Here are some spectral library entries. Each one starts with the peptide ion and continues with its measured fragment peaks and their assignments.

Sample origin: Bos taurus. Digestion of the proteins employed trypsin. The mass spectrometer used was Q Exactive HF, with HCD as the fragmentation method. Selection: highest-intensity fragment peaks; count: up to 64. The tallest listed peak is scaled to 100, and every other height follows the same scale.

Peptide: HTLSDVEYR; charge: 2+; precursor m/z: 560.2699
```text
MZ=110.071 h=100 annotation=imm. H;
MZ=715.334 h=52;
MZ=982.481 h=48 annotation=y8;
MZ=881.435 h=45 annotation=y7;
MZ=175.119 h=44 annotation=y1;
MZ=191.118 h=35;
MZ=551.268 h=29 annotation=parent-H2O 2+;
MZ=239.114 h=25 annotation=b2;
MZ=992.465 h=25;
MZ=219.112 h=24;
MZ=338.182 h=22 annotation=y2;
MZ=768.348 h=18 annotation=y6;
MZ=566.291 h=18 annotation=y4;
MZ=900.413 h=18;
MZ=120.081 h=15;
MZ=822.346 h=14;
MZ=829.377 h=13;
MZ=358.172 h=13;
MZ=524.231 h=12;
MZ=195.090 h=11;
MZ=495.722 h=10;
MZ=290.154 h=10;
MZ=166.097 h=9;
MZ=158.092 h=9 annotation=y1-NH3;
MZ=129.102 h=9;
MZ=374.214 h=8;
MZ=489.240 h=8;
MZ=201.087 h=8;
MZ=411.678 h=8;
MZ=211.120 h=7 annotation=a2;
MZ=147.113 h=7;
MZ=481.724 h=7;
MZ=821.356 h=7;
MZ=460.205 h=7;
MZ=543.298 h=6;
MZ=964.466 h=6 annotation=y8-H2O;
MZ=750.320 h=6;
MZ=681.324 h=6 annotation=y5;
MZ=517.316 h=6;
MZ=542.289 h=5;
MZ=173.092 h=5;
MZ=764.349 h=5 annotation=b7-H2O;
MZ=618.279 h=5;
MZ=201.123 h=5 annotation=internal LS;
MZ=187.144 h=5 annotation=internal TL-CO;
MZ=272.173 h=5;
MZ=515.224 h=5;
MZ=769.365 h=5;
MZ=229.118 h=5 annotation=internal VE;
MZ=920.407 h=4;
MZ=141.066 h=4;
MZ=812.372 h=4;
MZ=1047.456 h=4;
MZ=186.087 h=4;
MZ=321.155 h=4 annotation=y2-NH3;
MZ=259.139 h=4;
MZ=877.413 h=4;
MZ=516.318 h=4;
MZ=221.105 h=4 annotation=b2-H2O;
MZ=398.167 h=4;
MZ=710.330 h=3;
MZ=879.407 h=3;
MZ=215.140 h=3 annotation=internal TL;
MZ=652.286 h=3
```
ID confidence: good